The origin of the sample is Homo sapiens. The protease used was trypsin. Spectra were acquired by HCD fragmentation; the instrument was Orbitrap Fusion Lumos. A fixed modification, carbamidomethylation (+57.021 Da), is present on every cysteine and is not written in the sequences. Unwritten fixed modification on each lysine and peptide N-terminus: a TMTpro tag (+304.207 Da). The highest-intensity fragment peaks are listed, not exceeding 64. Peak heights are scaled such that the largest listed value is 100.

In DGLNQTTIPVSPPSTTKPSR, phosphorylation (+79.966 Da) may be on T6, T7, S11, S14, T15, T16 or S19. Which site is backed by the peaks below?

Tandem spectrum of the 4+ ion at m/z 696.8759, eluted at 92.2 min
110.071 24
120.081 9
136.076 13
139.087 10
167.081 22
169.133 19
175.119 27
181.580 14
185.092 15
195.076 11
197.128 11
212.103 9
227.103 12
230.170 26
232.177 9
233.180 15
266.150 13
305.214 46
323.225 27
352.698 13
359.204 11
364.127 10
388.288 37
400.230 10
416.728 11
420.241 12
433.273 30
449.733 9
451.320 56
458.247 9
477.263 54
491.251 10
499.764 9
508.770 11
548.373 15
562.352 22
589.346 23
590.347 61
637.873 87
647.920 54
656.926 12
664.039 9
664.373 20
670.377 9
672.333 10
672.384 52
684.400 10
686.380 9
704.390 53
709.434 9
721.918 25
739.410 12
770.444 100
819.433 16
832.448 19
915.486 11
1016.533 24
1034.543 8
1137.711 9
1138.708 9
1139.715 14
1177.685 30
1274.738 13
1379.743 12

Result: site S11, DGLNQTTIPVS(ph)PPSTTKPSR. When tested against y8^2+ at 589.346, y9^2+ at 637.873 and y8 at 1177.685, the placement at S11 holds and the placement at S14 does not. Putting the modification on S11 matches y12^2+ at 819.433 and b7 at 1034.543; putting it on T7 does not. S11, not T15, is consistent with y8^2+ at 589.346, y9^2+ at 637.873 and y8 at 1177.685.

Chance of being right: 99%
What each peak is: PS-H2O internal at 167.081, PV-CO internal at 169.133, y1 at 175.119, PS internal at 185.092, PV internal at 197.128, cleaved tag at 305.214, y3 at 359.204, PVS(ph) internal at 364.127, b1 at 420.241, b2 at 477.263, a3 at 562.352, y8^2+ at 589.346, b3 at 590.347, y9^2+ at 637.873, prec-H3PO4^4+ at 672.384, b4-H2O at 686.380, b4 at 704.390, y11-H3PO4^2+ at 721.918, y12-H3PO4^2+ at 770.444, y12^2+ at 819.433, b5 at 832.448, b6-H2O at 915.486, b7-H2O at 1016.533, b7 at 1034.543, y8 at 1177.685, y9 at 1274.738